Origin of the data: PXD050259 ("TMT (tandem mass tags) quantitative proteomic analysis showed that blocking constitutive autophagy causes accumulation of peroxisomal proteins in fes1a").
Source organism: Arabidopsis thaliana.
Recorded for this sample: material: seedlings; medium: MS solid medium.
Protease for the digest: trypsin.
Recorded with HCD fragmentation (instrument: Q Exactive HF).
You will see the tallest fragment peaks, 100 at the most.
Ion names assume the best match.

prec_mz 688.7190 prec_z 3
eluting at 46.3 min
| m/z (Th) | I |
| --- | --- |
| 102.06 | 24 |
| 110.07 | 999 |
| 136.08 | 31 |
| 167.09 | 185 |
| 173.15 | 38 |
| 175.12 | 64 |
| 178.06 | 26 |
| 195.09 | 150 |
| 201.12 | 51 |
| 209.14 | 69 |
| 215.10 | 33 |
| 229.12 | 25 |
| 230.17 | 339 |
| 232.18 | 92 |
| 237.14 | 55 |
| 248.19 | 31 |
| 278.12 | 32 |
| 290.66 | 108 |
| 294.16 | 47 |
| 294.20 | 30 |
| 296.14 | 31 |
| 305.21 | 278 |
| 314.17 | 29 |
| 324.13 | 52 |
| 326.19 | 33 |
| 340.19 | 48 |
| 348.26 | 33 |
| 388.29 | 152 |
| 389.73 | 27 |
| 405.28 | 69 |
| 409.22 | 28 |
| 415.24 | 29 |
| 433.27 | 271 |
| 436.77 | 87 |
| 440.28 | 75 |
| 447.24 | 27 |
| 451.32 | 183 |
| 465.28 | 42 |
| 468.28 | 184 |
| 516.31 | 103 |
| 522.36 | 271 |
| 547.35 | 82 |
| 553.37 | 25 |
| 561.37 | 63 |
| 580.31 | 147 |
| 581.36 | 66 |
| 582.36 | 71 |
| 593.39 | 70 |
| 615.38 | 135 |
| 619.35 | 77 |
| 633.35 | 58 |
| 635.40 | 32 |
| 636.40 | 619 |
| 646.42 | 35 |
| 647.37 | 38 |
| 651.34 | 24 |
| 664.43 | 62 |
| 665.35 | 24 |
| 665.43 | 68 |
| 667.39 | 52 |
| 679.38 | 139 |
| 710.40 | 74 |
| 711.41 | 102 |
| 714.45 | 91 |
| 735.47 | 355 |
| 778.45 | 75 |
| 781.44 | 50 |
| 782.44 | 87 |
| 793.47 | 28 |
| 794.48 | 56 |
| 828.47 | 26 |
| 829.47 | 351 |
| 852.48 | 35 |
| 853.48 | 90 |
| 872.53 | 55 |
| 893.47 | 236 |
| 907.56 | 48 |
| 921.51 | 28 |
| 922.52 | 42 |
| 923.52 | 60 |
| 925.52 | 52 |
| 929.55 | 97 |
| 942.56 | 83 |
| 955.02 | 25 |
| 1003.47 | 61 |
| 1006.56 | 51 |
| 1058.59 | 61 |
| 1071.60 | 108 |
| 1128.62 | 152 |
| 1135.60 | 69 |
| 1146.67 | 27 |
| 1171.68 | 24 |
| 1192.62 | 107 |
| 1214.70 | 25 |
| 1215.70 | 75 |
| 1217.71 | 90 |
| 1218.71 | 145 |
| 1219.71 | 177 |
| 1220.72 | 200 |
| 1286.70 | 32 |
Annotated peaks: {"522.36": "y2", "636.40": "y3", "735.47": "y4", "872.53": "y5", "436.77": "y5^2", "929.55": "y6", "465.28": "y6^2", "1058.59": "y7", "1171.68": "y8", "1286.70": "y9", "433.27": "b1", "580.31": "b2", "679.38": "b3", "778.45": "b4", "893.47": "b5", "1006.56": "b6", "1135.60": "b7", "1192.62": "b8", "665.35": "b9^2", "516.31": "b2-CH4SO", "615.38": "b3-CH4SO", "714.45": "b4-CH4SO", "829.47": "b5-CH4SO", "942.56": "b6-CH4SO", "1071.60": "b7-CH4SO", "1128.62": "b8-CH4SO", "405.28": "a1", "667.39": "precursor-CH4SO^3", "294.16": "internal GHV", "314.17": "internal VVD", "324.13": "internal EGH", "646.42": "internal VNK(+304.21)", "102.06": "E immonium", "110.07": "H immonium", "305.21": "whole tag"}
Rank 1: (+304.21)-QM(+15.99)VVDIEGHVNK(+304.21)A
Estimated confidence: 0.99
Calculated monoisotopic mass: 2063.1331 Da
Error: +1.0 ppm
Bond coverage: 11 of 12
Stretches of unproven order: K12-A13
Probably co-isolated: (+304.21)-YIEAAAK(+304.21) (2+, m/z 687.42): y1 451.32, b2 581.36, y3 593.39, y4 664.43, b3 710.40, b4 781.44, y5 793.47, b5 852.48, b6 923.52